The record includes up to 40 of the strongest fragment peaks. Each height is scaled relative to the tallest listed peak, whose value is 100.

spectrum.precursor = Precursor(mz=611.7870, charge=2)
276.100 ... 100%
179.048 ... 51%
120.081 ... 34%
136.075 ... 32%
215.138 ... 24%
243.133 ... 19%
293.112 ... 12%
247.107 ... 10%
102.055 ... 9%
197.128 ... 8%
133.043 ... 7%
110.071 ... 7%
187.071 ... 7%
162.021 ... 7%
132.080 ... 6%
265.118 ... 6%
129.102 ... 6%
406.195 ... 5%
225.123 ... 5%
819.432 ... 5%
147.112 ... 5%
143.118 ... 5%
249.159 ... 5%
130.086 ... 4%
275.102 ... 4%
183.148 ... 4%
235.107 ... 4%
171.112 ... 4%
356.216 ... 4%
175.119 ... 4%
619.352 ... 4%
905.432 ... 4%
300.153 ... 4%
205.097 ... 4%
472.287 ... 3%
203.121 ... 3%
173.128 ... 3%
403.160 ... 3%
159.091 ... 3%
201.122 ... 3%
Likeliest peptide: ELIYELGEPC[Carbamidomethyl]
Match probability: 0.35
Observed mass: 1221.559 Da
Fragment ions:
y_2+: 276.100
y_1+: 179.048
immonium Y: 136.075
a_2+: 215.138
b_2+: 243.133
YE internal: 293.112
a_1+: 102.055
immonium C(cam): 133.043
GE internal: 187.071
YE-CO internal: 265.118
IYE internal: 406.195
b_2-H2O+: 225.123
LG-CO internal: 143.118
YE-H2O internal: 275.102
LG internal: 171.112
b_3+: 356.216
ELG internal: 300.153

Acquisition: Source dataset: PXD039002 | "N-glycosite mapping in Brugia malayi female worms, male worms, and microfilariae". Sampled organism(s): Brugia malayi. Experimental condition: material: microfilariae; time: microfilariae; treatment: PNGase F deglycosylation in 18O water; extract: total tryptic peptides (no enrichment). The digestion used trypsin. Mass spectrometer: Q Exactive. Fragmentation method: HCD.